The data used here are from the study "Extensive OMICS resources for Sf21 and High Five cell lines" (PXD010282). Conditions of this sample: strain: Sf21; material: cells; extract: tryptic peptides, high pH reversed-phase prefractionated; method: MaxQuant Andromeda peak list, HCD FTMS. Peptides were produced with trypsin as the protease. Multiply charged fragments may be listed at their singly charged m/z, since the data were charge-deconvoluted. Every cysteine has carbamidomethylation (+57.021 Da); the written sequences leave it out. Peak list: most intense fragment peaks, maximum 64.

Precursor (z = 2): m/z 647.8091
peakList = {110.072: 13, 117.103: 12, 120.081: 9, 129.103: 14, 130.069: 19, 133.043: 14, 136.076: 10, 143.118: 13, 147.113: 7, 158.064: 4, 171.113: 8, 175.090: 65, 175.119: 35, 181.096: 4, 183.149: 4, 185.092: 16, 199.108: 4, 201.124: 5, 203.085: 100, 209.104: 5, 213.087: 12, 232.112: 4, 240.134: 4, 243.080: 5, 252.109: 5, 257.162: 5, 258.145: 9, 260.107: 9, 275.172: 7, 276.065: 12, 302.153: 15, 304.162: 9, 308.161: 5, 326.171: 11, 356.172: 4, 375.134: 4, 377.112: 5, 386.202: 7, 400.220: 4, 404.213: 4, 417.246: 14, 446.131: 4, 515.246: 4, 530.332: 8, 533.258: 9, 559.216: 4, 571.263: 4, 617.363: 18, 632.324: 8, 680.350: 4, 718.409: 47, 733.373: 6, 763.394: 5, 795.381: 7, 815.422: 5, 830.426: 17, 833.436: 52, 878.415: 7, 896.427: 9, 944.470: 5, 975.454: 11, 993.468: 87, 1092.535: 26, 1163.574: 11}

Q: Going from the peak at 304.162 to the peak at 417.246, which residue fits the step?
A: The gap comes to 113.084. The residue that fits is leucine or isoleucine (L/I), residue mass 113.084.

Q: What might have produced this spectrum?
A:
#1 MAVCDTSIIER (99%)

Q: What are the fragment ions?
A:
m/z 175.119: y1
m/z 304.162: y2
m/z 417.246: y3
m/z 530.332: y4
m/z 617.363: y5
m/z 718.409: y6
m/z 833.436: y7
m/z 993.468: y8
m/z 1092.535: y9
m/z 1163.574: y10
m/z 203.085: b2
m/z 302.153: b3
m/z 400.220: y3-NH3
m/z 815.422: y7-H2O
m/z 975.454: y8-H2O
m/z 175.090: a2
m/z 143.118: AV-CO internal
m/z 171.113: AV internal
m/z 201.124: SI internal
m/z 232.112: VC-CO internal
m/z 260.107: VC internal
m/z 276.065: CD internal
m/z 375.134: VCD internal
m/z 377.112: CDT internal
m/z 133.043: immonium C(cam)

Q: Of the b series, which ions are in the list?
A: b2 and b3.